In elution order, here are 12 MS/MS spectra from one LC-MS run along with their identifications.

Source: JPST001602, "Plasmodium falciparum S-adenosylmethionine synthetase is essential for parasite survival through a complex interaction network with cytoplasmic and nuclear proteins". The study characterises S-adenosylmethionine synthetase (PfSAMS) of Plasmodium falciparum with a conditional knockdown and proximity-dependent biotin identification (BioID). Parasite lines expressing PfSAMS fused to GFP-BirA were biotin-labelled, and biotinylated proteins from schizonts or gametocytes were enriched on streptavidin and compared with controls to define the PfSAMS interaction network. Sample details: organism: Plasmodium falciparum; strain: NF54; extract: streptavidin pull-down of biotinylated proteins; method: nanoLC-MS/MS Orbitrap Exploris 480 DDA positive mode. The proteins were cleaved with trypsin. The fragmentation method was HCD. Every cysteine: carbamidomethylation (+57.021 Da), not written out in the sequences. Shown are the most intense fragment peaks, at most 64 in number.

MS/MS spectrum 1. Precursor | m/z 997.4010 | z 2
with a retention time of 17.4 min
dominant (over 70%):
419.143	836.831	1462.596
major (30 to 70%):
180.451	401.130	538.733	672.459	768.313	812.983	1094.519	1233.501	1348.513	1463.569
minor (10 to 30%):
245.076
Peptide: SSEDINDSSYQDNNDYK - 0.90
Labelled peaks:
y6	768.313
y10	1233.501
y11	1348.513
y12	1462.596
b4	419.143
y14-H2O 2+	836.831
b4-H2O	401.130
ED internal	245.076

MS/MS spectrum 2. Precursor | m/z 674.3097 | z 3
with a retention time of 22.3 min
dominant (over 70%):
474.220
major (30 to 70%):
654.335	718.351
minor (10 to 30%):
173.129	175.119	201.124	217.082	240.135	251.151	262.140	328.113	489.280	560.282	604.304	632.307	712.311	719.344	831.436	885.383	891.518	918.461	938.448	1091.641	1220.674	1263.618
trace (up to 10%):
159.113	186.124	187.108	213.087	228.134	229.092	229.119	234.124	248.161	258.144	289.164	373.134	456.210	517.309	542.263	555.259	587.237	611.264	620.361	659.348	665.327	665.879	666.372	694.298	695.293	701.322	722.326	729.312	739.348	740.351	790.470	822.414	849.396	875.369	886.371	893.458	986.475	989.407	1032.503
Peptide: IHMNDTYNNSINDNSLR - 0.99
Labelled peaks:
y1	175.119
y4	489.280
y5	604.304
y6	718.351
y7	831.436
y8	918.461
y9	1032.503
b2	251.151
b5	611.264
b6	712.311
b7	875.369
y6-NH3	701.322
b6-H2O	694.298
b10-NH3 2+	587.237
Looks chimeric with: KETVTAVLSTTAK, 2+, precursor 674.89. Ions: b2 258.144, y6 620.361, y8 790.470, y9 891.518, y11 1091.641, y12 1220.674

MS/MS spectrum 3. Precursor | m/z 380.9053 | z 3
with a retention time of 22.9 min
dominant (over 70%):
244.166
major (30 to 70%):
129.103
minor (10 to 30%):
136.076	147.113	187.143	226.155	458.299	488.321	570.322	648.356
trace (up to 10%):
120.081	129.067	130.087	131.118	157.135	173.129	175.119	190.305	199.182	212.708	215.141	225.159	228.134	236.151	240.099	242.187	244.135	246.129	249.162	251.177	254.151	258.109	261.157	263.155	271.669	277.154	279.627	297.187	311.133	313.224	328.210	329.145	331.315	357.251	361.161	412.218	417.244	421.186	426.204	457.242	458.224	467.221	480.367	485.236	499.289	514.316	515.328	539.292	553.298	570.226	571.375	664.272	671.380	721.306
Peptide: LKEQAITLPK - 0.99
Labelled peaks:
y1	147.113
y2	244.166
y3	357.251
y4	458.299
y9 2+	514.316
b2	242.187
b4	499.289
b5	570.322
y1-H2O	129.103
y1-NH3	130.087
y2-H2O	226.155
b2-NH3	225.159
b5-NH3	553.298
b5-NH3 2+	277.154
IT-CO internal	187.143
IT internal	215.141
EQ-H2O internal	240.099
EQ internal	258.109
EQA-H2O internal	311.133
EQA internal	329.145
KEQA internal	457.242

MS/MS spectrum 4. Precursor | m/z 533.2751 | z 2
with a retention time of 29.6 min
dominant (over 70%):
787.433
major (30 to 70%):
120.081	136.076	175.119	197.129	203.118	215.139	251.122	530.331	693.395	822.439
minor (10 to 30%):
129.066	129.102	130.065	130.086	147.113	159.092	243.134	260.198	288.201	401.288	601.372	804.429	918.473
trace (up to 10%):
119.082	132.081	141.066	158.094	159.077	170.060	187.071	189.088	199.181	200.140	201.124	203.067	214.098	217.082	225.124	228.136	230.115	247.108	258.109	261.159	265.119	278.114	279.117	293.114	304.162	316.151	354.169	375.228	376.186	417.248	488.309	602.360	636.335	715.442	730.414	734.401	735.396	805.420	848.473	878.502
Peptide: FMGEALIER - 0.99
Labelled peaks:
y1	175.119
y2	304.162
y3	417.248
y4	530.331
y5	601.372
y6	730.414
y7	787.433
y8	918.473
b2	279.117
y1-NH3	158.094
a2	251.122
GEA internal	258.109
immonium F	120.081

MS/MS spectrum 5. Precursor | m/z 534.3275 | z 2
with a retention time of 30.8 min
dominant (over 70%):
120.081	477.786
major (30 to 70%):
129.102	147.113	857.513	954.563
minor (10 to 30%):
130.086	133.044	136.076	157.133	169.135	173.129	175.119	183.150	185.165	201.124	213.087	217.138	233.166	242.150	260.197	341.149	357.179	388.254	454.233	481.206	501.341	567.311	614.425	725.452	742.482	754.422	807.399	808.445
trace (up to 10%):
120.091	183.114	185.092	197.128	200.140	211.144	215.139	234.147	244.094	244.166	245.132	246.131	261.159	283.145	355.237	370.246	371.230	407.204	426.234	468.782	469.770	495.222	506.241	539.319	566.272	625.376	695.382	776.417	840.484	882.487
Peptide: LPDQLIQIK - 0.99
Labelled peaks:
y1	147.113
y2	260.197
y3	388.254
y4	501.341
y5	614.425
y6	742.482
y7	857.513
y8	954.563
y8 2+	477.786
b2	211.144
b4	454.233
b5	567.311
y1-H2O	129.102
y1-NH3	130.086
y3-H2O	370.246
y3-NH3	371.230
y6-NH3	725.452
y7-NH3	840.484
y8-H2O 2+	468.782
a2	183.150
a4	426.234
a5	539.319
PD-CO internal	185.092
PD internal	213.087
QL internal	242.150
DQ internal	244.094
PDQ internal	341.149
QLI internal	355.237
DQL internal	357.179

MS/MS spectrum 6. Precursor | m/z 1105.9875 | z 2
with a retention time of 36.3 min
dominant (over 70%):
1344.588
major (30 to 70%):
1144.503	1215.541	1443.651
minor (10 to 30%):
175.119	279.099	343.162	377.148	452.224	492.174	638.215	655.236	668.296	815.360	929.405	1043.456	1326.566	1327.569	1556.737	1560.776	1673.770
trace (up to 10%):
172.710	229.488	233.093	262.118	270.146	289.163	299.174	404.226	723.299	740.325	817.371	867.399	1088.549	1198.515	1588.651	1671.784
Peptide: YDFNDLVEATNNFSEYNR - 0.99
Labelled peaks:
y1	175.119
y2	289.163
y3	452.224
y5	668.296
y6	815.360
y7	929.405
y8	1043.456
y9	1144.503
y10	1215.541
y11	1344.588
y12	1443.651
y13	1556.737
y14	1671.784
b2	279.099
b5	655.236
b7	867.399
y10-NH3	1198.515
y11-H2O	1326.566
y11-NH3	1327.569
b5-NH3	638.215
FN internal	262.118
NDL internal	343.162
DFN internal	377.148
DFND internal	492.174

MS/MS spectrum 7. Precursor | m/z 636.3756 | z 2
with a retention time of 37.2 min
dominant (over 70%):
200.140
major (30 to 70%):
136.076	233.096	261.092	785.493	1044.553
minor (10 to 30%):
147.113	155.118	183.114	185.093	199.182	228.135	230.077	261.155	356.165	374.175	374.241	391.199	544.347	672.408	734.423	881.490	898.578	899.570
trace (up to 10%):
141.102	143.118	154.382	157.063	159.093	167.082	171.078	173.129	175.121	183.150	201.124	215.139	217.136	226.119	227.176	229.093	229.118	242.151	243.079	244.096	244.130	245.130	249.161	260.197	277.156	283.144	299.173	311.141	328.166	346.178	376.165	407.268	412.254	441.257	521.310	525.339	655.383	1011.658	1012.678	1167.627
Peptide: EMIILQGIINK - 0.99
Labelled peaks:
y1	147.113
y2	261.155
y3	374.241
y5	544.347
y6	672.408
y7	785.493
y8	898.578
y9	1011.658
b2	261.092
b3	374.175
y2-NH3	244.130
y6-NH3	655.383
b2-H2O	243.079
b3-H2O	356.165
b8-NH3	881.490
a2	233.096
a3	346.178
LQG internal	299.173
ILQG internal	412.254
Looks chimeric with: NIYFVNNFLK, 2+, precursor 636.35. Ions: b2 228.135, y2 260.197, b3 391.199, y3 407.268, y4 521.310, y6 734.423, y8 1044.553

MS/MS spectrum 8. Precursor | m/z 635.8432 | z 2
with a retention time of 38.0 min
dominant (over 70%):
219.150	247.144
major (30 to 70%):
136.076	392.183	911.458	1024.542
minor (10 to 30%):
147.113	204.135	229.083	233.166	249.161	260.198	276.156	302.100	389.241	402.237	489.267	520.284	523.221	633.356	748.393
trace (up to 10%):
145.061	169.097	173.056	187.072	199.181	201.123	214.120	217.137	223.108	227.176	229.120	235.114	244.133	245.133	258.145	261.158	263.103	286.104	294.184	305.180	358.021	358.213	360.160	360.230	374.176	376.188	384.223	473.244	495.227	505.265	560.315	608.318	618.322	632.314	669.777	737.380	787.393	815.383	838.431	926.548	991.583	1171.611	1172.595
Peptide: VFIYDIMIEK - 0.99
Labelled peaks:
y1	147.113
y2	276.156
y3	389.241
y4	520.284
y6	748.393
y7	911.458
y8	1024.542
y9	1171.611
b2	247.144
b3	360.230
y2-H2O	258.145
a2	219.150
DI-CO internal	201.123
IM-CO internal	217.137
DI internal	229.120
FI-CO internal	233.166
IM internal	245.133
FI internal	261.158
DIM internal	360.160
MIE internal	374.176
IYD internal	392.183
DIMI internal	473.244
IYDI internal	505.265
YDIM internal	523.221
immonium Y	136.076

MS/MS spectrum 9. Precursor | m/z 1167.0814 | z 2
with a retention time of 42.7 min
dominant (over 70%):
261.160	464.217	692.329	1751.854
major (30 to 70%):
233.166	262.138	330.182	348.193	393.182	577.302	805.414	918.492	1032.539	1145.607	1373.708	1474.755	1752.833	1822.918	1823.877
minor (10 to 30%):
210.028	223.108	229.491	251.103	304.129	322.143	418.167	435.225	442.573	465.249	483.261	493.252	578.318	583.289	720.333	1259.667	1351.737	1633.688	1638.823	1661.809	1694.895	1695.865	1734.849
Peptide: FLSYAGGYTNNLNLIDLAMDK - 0.99
Labelled peaks:
y2	262.138
y3	393.182
y4	464.217
y5	577.302
y6	692.329
y7	805.414
y8	918.492
y9	1032.539
y11	1259.667
y12	1373.708
y13	1474.755
y16	1751.854
y17	1822.918
b2	261.160
b3	348.193
y16-NH3	1734.849
b3-H2O	330.182
a2	233.166
SY-CO internal	223.108
SY internal	251.103
LSYA internal	435.225

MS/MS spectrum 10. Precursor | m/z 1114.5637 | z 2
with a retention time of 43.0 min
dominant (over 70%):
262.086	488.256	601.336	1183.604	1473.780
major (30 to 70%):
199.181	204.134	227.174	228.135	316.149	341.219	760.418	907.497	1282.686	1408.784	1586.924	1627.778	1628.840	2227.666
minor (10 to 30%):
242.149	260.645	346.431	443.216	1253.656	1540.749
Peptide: LLNM[Oxidation]LSEEVFEFGNETLVK - 0.99
Labelled peaks:
y7	760.418
y8	907.497
y10	1183.604
y11	1282.686
y13	1540.749
y14	1627.778
b2	227.174
b3	341.219
b4	488.256
b5	601.336
a2	199.181
LN internal	228.135
NM[Oxidation] internal	262.086

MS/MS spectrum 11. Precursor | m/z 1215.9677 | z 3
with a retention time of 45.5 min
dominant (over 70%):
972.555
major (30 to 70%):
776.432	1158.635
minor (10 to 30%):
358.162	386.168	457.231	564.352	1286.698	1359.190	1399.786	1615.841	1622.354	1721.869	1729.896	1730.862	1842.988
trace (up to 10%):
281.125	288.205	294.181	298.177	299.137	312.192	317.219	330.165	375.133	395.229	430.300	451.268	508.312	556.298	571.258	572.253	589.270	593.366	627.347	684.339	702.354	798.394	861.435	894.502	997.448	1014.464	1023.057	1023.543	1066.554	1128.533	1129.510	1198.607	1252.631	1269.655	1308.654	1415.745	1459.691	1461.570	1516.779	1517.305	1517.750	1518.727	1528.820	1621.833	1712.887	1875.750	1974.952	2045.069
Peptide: NTTSPLTTITLDNAASPLLPHYDESVGMIYLIGK - 0.90
Labelled peaks:
y3	317.219
y4	430.300
y5	593.366
y8	894.502
y15	1721.869
y15 2+	861.435
y18	2045.069
y18 2+	1023.057
y19 2+	1066.554
y24 2+	1308.654
y25 2+	1359.190
y26 2+	1415.745
y28 2+	1516.779
y30 2+	1621.833
b3-H2O	299.137
b4-H2O	386.168
b8-H2O	798.394
b29-NH3 2+	1518.727
b32-H2O 2+	1712.887
PLT-H2O internal	294.181
SPL internal	298.177
PLT internal	312.192
Looks chimeric with: TIDQMLNSELQWPVPDIYLR, 2+, precursor 1216.12. Ions: y2 288.205, b3 330.165, y3 451.268, y4 564.352, y6 776.432, b12 1459.691, y13 1615.841

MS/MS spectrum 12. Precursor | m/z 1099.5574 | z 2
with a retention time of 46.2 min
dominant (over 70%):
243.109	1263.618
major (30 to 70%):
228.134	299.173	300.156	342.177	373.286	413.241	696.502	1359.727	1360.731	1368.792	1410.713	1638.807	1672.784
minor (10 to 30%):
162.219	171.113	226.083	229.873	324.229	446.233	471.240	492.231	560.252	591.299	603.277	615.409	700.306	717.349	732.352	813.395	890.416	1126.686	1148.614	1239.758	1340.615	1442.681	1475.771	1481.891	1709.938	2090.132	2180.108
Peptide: GIELIDFFPSNNFIVEDTK - 0.90
Labelled peaks:
y4	492.231
y5	591.299
y11	1263.618
y14	1672.784
b2	171.113
b3	300.156
b4	413.241